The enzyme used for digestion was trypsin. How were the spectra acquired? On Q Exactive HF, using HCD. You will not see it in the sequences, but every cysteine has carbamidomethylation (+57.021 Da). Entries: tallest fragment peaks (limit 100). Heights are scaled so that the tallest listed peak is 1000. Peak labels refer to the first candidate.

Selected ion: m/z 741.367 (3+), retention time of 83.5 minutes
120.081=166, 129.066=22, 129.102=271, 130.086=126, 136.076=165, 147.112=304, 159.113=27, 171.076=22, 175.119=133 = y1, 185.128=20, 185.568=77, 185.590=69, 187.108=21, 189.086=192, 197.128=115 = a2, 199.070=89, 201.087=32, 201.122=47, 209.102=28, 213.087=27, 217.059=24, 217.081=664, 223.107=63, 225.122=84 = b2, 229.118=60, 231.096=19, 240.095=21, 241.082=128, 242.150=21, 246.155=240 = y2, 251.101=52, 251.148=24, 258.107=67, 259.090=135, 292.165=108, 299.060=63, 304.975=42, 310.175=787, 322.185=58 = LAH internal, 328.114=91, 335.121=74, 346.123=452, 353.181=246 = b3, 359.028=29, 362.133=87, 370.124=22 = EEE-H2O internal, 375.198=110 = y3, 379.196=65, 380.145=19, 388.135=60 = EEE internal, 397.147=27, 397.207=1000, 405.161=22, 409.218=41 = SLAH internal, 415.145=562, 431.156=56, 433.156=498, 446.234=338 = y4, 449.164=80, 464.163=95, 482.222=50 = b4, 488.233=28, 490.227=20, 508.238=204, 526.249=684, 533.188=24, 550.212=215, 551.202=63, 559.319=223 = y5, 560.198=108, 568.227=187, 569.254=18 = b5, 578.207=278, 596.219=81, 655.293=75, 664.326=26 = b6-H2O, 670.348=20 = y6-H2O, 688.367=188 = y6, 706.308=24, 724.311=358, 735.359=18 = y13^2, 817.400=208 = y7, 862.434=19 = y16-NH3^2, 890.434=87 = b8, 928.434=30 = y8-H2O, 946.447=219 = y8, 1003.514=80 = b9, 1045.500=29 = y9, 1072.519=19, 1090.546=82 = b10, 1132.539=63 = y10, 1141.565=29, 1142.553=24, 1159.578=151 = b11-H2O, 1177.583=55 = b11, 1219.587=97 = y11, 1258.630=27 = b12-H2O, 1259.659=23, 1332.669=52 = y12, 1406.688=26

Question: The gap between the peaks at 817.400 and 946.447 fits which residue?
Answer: The gap amounts to 129.047; the matching residue is glutamate (E) at residue mass 129.043.

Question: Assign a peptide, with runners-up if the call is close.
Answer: [Gln->pyro-Glu]-QLQESLAHLSSVEEELAEAR (confidence 99%)